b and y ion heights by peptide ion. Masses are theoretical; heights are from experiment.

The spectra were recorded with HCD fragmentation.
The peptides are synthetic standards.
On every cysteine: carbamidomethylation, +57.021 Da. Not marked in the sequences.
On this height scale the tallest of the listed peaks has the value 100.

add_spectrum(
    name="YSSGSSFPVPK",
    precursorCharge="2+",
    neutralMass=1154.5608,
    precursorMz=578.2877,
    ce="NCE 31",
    peakList=[(147.1128, 69, "y1"), (244.1656, 100, "y2"), (251.1026, 47, "b2"), (343.2340, 5, "y3"), (440.2867, 44, "y4"), (587.3552, 12, "y5"), (674.3872, 16, "y6"), (761.4192, 16, "y7"), (818.4407, 30, "y8"), (905.4727, 93, "y9"), (992.5048, 51, "y10")]
)

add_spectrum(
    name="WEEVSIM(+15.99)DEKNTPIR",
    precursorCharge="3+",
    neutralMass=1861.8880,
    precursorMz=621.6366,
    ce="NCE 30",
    peakList=[(175.1190, 18, "y1"), (316.1292, 38, "b2"), (364.7243, 5, "y6(2+)"), (385.2558, 26, "y3"), (429.2456, 9, "y7(2+)"), (445.1718, 16, "b3"), (486.3035, 13, "y4"), (486.7591, 6, "y8(2+)"), (560.2768, 28, "y9(2+)"), (600.3464, 30, "y5"), (616.8188, 23, "y10(2+)"), (660.3348, 99, "y11(2+)"), (709.8690, 63, "y12(2+)"), (728.4413, 15, "y6"), (774.3903, 100, "y13(2+)"), (838.9116, 62, "y14(2+)"), (857.4839, 15, "y7"), (972.5109, 25, "y8"), (1119.5463, 18, "y9"), (1232.6304, 2, "y10"), (1319.6624, 7, "y11")]
)

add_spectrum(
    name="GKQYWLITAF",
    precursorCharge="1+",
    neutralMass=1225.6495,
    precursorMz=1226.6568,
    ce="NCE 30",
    peakList=[(186.1237, 15, "b2"), (314.1823, 29, "b3"), (477.2456, 36, "b4"), (663.3250, 51, "b5"), (776.4090, 100, "b6"), (889.4930, 81, "b7"), (990.5407, 24, "b8"), (1061.5779, 20, "b9")]
)

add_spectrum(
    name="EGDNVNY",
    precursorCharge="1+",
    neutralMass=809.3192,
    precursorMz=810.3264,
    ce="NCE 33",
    peakList=[(182.0812, 10, "y1"), (187.0713, 8, "b2"), (296.1241, 36, "y2"), (302.0983, 20, "b3"), (416.1412, 100, "b4"), (515.2096, 92, "b5"), (629.2526, 11, "b6")]
)

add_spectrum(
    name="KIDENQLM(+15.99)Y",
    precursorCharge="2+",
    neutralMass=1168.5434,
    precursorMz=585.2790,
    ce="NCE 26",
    peakList=[(182.0812, 47, "y1"), (242.1863, 3, "b2"), (329.1166, 75, "y2"), (357.2133, 7, "b3"), (364.6823, 23, "b6(2+)"), (421.2243, 31, "b7(2+)"), (442.2006, 12, "y3"), (494.7420, 23, "b8(2+)"), (570.2592, 2, "y4"), (684.3021, 3, "y5"), (728.3574, 62, "b6"), (841.4414, 100, "b7"), (928.3717, 1, "y7"), (988.4768, 47, "b8")]
)

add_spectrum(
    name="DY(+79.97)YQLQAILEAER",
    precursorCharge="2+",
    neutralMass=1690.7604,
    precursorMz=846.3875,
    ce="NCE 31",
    peakList=[(175.1190, 12, "y1"), (304.1616, 8, "y2"), (359.0639, 100, "b2"), (375.1987, 25, "y3"), (504.2412, 26, "y4"), (522.1272, 34, "b3"), (617.3253, 54, "y5"), (650.1858, 33, "b4"), (730.4094, 40, "y6"), (763.2698, 24, "b5"), (801.4465, 82, "y7"), (891.3284, 3, "b6"), (929.5051, 100, "y8"), (962.3655, 12, "b7"), (1042.5891, 77, "y9"), (1075.4496, 2, "b8"), (1170.6477, 33, "y10"), (1333.7111, 14, "y11")]
)

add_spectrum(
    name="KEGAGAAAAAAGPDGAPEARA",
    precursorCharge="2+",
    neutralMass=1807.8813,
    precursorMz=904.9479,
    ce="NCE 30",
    peakList=[(246.1561, 6, "y2"), (258.1448, 9, "b2"), (315.1663, 6, "b3"), (317.1932, 34, "y3"), (386.2034, 13, "b4"), (443.2249, 7, "b5"), (514.2620, 31, "b6"), (543.2885, 46, "y5"), (585.2991, 37, "b7"), (614.3256, 5, "y6"), (656.3362, 40, "b8"), (671.3471, 100, "y7"), (712.3499, 2, "y17(2+)"), (727.3734, 41, "b9"), (776.3792, 4, "y19(2+)"), (786.3741, 3, "y8"), (798.4105, 36, "b10"), (840.9005, 3, "y20(2+)"), (860.4241, 15, "b20(2+)"), (869.4476, 73, "b11"), (883.4268, 39, "y9"), (926.4690, 17, "b12"), (940.4483, 98, "y10"), (1011.4854, 72, "y11"), (1082.5225, 78, "y12"), (1138.5487, 36, "b14"), (1153.5596, 65, "y13"), (1224.5967, 47, "y14"), (1266.6073, 12, "b16"), (1295.6339, 36, "y15"), (1366.6710, 9, "y16"), (1423.6924, 16, "y17"), (1494.7295, 3, "y18"), (1551.7510, 6, "y19")]
)

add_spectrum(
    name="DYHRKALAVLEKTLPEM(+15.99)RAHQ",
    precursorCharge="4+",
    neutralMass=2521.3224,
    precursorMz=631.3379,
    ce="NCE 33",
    peakList=[(147.0764, 100, "y1"), (279.0975, 4, "b2"), (284.1353, 7, "y2"), (329.6581, 9, "y5(2+)"), (350.6799, 11, "b5(2+)"), (386.1985, 18, "b6(2+)"), (416.1565, 5, "b3"), (442.7058, 24, "y7(2+)"), (478.2591, 36, "b8(2+)"), (490.2574, 5, "y12(3+)"), (509.2877, 9, "b13(3+)"), (527.7933, 38, "b9(2+)"), (572.2576, 4, "b4"), (584.3353, 20, "b10(2+)"), (613.8192, 13, "y10(2+)"), (648.8566, 16, "b11(2+)"), (678.3405, 13, "y11(2+)"), (712.9041, 11, "b12(2+)"), (734.8824, 16, "y12(2+)"), (763.4279, 13, "b13(2+)"), (784.4167, 15, "y13(2+)"), (792.7584, 7, "b20(3+)"), (819.9699, 13, "b14(2+)"), (884.4043, 36, "y7"), (955.5108, 7, "b8"), (1054.5792, 7, "b9")]
)

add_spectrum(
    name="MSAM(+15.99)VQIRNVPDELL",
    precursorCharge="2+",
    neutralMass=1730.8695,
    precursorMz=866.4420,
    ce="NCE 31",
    peakList=[(132.1019, 6, "y1"), (219.0798, 12, "b2"), (245.1860, 17, "y2"), (290.1169, 13, "b3"), (374.2286, 3, "y3"), (437.1523, 24, "b4"), (467.2359, 2, "b8(2+)"), (489.2555, 1, "y4"), (524.2573, 19, "b9(2+)"), (536.2207, 8, "b5"), (573.7916, 18, "b10(2+)"), (586.3083, 65, "y5"), (622.3179, 2, "b11(2+)"), (664.2793, 7, "b6"), (679.8314, 4, "b12(2+)"), (685.3767, 3, "y6"), (744.3527, 12, "b13(2+)"), (777.3633, 4, "b7"), (800.8947, 2, "b14(2+)"), (933.4645, 5, "b8"), (955.5208, 24, "y8"), (1047.5074, 14, "b9"), (1068.6047, 16, "y9"), (1146.5758, 100, "b10"), (1196.6633, 21, "y10"), (1295.7318, 13, "y11"), (1358.6555, 6, "b12"), (1442.7672, 3, "y12"), (1487.6981, 12, "b13"), (1513.8043, 2, "y13"), (1600.7822, 1, "b14")]
)

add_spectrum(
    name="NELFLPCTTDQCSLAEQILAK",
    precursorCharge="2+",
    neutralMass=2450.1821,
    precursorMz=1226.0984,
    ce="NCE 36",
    peakList=[(147.1128, 5, "y1"), (218.1499, 10, "y2"), (244.0928, 75, "b2"), (331.2340, 7, "y3"), (357.1768, 100, "b3"), (444.3181, 6, "y4"), (504.2453, 14, "b4"), (572.3766, 2, "y5"), (701.4192, 5, "y6"), (772.4564, 7, "y7"), (885.5404, 2, "y8"), (917.9373, 2, "y16(2+)"), (972.5724, 2, "y9"), (1132.6030, 1, "y10"), (1375.6886, 2, "y12"), (1476.7363, 2, "y13"), (1577.7839, 1, "y14"), (1834.8673, 4, "y16")]
)

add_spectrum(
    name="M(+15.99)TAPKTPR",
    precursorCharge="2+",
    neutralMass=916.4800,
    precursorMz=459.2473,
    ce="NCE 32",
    peakList=[(175.1190, 10, "y1"), (249.0903, 35, "b2"), (272.1717, 8, "y2"), (299.6872, 29, "y5(2+)"), (320.1275, 11, "b3"), (335.2057, 16, "y6(2+)"), (373.2194, 9, "y3"), (385.7296, 4, "y7(2+)"), (501.3144, 7, "y4"), (598.3671, 100, "y5"), (669.4042, 32, "y6"), (770.4519, 10, "y7")]
)

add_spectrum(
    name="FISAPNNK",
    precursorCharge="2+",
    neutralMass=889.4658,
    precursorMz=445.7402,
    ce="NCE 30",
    peakList=[(147.1128, 3, "y1"), (261.1557, 26, "y2"), (348.1918, 2, "b3"), (375.1987, 5, "y3"), (472.2514, 95, "y4"), (543.2885, 11, "y5"), (630.3246, 100, "b6"), (743.4046, 7, "y7")]
)